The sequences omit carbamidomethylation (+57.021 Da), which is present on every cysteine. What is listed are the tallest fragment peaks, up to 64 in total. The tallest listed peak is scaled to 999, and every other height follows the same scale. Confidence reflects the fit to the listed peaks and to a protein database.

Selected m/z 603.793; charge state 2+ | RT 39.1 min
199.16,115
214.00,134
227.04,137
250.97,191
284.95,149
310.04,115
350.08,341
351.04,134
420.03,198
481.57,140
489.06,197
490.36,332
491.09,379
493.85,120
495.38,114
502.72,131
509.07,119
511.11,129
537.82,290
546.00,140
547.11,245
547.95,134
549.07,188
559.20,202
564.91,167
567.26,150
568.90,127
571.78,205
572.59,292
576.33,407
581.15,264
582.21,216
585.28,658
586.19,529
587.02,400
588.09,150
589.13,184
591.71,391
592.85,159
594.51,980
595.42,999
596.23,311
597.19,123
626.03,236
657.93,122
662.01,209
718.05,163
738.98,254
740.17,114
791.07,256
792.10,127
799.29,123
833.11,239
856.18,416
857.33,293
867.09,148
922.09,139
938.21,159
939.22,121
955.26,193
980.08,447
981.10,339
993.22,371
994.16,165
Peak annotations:
mz,ion
420.03,y4
549.07,y5 +E
993.22,y9
214.00,b2 +NV
594.51,parent-18^2
994.16,y9 iso1
Potential peptides:
#1 NVAMELESASR	secure, 99%
Modified residues: none
Explained intensity: 13%
Backbone bonds with an ion: 3 of 10
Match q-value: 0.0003
Neutral mass: 1205.571 Da

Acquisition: The digest was prepared with trypsin. Which fragmentation method? CID. Fragment m/z values are accurate only to about 0.5.